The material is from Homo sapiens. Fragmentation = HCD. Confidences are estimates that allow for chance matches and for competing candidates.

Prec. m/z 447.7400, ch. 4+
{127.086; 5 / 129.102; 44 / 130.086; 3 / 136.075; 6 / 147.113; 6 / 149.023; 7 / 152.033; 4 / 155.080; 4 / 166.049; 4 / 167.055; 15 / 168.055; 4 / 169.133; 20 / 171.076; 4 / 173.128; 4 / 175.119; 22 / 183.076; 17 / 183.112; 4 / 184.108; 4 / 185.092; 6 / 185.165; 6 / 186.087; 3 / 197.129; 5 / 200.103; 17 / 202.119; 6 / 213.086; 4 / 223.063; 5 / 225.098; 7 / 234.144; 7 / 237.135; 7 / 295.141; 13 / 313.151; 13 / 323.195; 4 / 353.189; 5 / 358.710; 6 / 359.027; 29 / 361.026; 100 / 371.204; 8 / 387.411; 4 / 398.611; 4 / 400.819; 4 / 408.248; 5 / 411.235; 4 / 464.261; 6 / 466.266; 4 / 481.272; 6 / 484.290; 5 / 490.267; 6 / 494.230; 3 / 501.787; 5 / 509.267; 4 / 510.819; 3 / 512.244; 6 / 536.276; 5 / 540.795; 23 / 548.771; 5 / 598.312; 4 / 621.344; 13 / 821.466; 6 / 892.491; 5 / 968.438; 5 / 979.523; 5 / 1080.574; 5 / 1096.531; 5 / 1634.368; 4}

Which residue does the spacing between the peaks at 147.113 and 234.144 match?
Between the peaks lies a gap of 87.031, matching serine (S), for which the residue mass is 87.032.

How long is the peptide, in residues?
17 residues long.

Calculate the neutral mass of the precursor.
(m/z − 1.00728) × 4 = 1786.931 Da.

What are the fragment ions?
y1-H2O = 129.102 | y1-NH3 = 130.086 | y1 = 147.113 | b2-NH3 = 183.076 | b2 = 200.103 | y2 = 234.144 | int. QPS-H2O = 295.141 | int. QPS = 313.151 | y3-H2O = 353.189 | y6-H2O++ = 358.710 | y3 = 371.204 | y7++ = 411.235 | y9-H2O++ = 481.272 | y4 = 484.290 | y9++ = 490.267 | b5-H2O = 494.230 | int. PSQPV = 509.267 | b5 = 512.244 | y10++ = 540.795 | y5 = 621.344 | y7 = 821.466 | y8 = 892.491 | y9 = 979.523 | y10 = 1080.574

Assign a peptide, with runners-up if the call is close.
AQPSQPVTSASLHIHSK (confidence 99%)

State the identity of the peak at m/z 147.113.
Ion y1 is the peak at m/z 147.113: the last residue (K), charge 1+.